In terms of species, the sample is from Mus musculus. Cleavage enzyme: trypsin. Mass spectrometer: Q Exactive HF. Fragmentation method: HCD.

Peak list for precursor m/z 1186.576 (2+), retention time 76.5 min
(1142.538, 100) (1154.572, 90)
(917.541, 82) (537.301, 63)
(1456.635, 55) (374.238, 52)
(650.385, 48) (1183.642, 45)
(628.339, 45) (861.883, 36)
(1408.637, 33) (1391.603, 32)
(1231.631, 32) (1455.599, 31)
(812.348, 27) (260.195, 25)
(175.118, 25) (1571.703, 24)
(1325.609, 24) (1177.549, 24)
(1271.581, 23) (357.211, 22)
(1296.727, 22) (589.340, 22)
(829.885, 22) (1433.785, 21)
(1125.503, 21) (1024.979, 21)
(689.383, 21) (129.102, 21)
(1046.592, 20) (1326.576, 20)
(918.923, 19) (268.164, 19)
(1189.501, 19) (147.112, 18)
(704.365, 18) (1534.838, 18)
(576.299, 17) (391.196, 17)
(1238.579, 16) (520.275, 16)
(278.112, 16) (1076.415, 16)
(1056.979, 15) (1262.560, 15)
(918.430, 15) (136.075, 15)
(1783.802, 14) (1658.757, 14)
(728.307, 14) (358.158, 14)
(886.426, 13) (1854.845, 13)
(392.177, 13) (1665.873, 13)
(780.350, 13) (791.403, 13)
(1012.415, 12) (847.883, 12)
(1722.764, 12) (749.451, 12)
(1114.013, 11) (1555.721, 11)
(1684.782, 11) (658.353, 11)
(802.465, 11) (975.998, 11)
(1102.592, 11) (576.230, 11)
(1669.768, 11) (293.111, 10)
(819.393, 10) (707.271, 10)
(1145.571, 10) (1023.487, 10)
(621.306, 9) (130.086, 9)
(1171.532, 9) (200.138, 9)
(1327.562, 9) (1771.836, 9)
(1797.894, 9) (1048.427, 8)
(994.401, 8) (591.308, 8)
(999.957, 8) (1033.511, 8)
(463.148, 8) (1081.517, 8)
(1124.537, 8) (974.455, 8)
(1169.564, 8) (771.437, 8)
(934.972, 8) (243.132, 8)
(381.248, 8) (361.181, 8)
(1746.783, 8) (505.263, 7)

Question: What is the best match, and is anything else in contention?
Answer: IEDM[Oxidation]AMMTHLHEPAVLYNLK (strong, 95%)

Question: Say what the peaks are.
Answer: {"y(1)": 147.112, "y(2)": 260.195, "y(3)": 374.238, "y(4)": 537.301, "y(5)": 650.385, "y(6)": 749.451, "y(8)": 917.541, "y(9)": 1046.592, "y(10)": 1183.642, "y(11)": 1296.727, "y(12)": 1433.785, "y(13)": 1534.838, "y(14)": 1665.873, "b(2)": 243.132, "b(3)": 358.158, "b(5)": 576.230, "b(6)": 707.271, "b(9)": 1076.415, "b(10)": 1189.501, "b(12)": 1455.599, "b(12)++": 728.307, "b(14)++": 812.348, "b(15)": 1722.764, "b(15)++": 861.883, "b(16)++": 918.430, "b(17)++": 999.957, "b(18)++": 1056.979, "y(1)-H2O": 129.102, "y(1)-NH3": 130.086, "y(3)-NH3": 357.211, "y(4)-NH3": 520.275, "b(9)-CH4SO": 1012.415, "b(10)-CH4SO": 1125.503, "b(11)-CH4SO": 1262.560, "b(12)-CH4SO": 1391.603, "b(15)-CH4SO": 1658.757, "b(16)-CH4SO": 1771.836, "a(9)": 1048.427, "p-CH4SO++": 1154.572, "PAV internal": 268.164, "YN internal": 278.112, "PAVL internal": 381.248, "LYN internal": 391.196, "EDM[Oxidation]A internal": 463.148, "PAVLYN internal": 658.353, "Y immonium": 136.075, "b(16)++ M+1": 918.923}

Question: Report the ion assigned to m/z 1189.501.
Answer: The ion b(10) gives the peak at m/z 1189.501; it corresponds to the first 10 residues (IEDMAMMTHL), charge 1+.

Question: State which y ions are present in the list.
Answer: y1, y2, y3, y4, y5, y6, y8, y9, y10, y11, y12, y13 and y14.

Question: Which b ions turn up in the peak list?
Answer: b2, b3, b5, b6, b9, b10, b12, b14, b15, b16, b17 and b18.